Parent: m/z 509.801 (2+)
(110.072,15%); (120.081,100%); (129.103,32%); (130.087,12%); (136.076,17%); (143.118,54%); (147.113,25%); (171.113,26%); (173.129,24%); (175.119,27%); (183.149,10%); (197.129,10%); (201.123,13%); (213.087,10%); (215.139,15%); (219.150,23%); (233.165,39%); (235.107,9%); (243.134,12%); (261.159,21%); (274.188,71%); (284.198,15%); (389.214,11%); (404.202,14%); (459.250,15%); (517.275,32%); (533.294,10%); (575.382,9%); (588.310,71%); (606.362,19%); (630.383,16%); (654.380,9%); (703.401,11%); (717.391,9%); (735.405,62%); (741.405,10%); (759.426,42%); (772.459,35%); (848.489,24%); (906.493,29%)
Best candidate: GLIC(cam)LTLTK [high]
Mods: carbamidomethylation on C4
Formula: C45H83N11O13S
Calculated mass: 1017.5893 Da
Backbone bonds with an ion: 4 of 8
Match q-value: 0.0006
Residues whose order the peaks leave open: G1-L2, L5-T8
Fragment assignments: y(1)-H2O 129.103 | y(1)-NH3 130.087 | a(2) 143.118 | y(1) 147.113 | b(2) 171.113 | b(3) 284.198 | y(5) 575.382 | y(6)-H2O 717.391 | y(6) 735.405 | y(7) 848.489

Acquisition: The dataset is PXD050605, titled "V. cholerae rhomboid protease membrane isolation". The sample comes from Vibrio cholerae O1 biovar El Tor str. N16961. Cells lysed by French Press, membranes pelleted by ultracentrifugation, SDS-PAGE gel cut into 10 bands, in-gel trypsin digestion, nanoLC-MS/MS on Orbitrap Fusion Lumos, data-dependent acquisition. Experimental condition: strain: N16961; material: membrane fraction; fraction: gel band 10. Enzymatic digestion was performed using trypsin. Acquired on Orbitrap Fusion Lumos.